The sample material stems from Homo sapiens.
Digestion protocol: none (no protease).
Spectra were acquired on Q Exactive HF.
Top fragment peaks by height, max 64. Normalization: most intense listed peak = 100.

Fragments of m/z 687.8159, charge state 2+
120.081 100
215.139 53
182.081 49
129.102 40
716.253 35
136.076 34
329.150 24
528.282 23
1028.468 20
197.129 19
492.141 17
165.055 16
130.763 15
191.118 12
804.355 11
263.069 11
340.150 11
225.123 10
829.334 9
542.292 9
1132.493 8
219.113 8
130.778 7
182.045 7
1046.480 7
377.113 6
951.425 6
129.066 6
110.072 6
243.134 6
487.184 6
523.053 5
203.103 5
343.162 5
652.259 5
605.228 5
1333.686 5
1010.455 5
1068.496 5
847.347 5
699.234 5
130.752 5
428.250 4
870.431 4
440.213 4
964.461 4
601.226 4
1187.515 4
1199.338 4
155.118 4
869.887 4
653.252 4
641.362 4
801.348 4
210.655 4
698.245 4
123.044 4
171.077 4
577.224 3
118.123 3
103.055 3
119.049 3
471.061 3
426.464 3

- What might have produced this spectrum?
  EIDM[Oxidation]NDIKAFY
Est. probability: 99%

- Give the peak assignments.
  120.081	immonium F
136.076	immonium Y
182.081	y1
191.118	internal-AF-CO
215.139	a2
219.113	internal-AF
225.123	b2-H2O
243.134	b2
263.069	internal-DM[Oxidation]
329.150	y2
340.150	b3-H2O
343.162	internal-NDI
377.113	internal-DM[Oxidation]N
428.250	internal-DIKA
487.184	b4-H2O
492.141	internal-DM[Oxidation]ND
528.282	y4
601.226	b5-H2O
641.362	y5
716.253	b6-H2O
829.334	b7-H2O
847.347	b7
870.431	y7
1028.468	b9-H2O
1046.480	b9
1068.496	y9-CH4SO
1132.493	y9

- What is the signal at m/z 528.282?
  The peak at m/z 528.282 is assigned to y4, which represents the last 4 residues (KAFY), charge 1+.

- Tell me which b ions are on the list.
  b2, b7 and b9.

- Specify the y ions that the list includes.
  y1, y2, y4, y5, y7 and y9.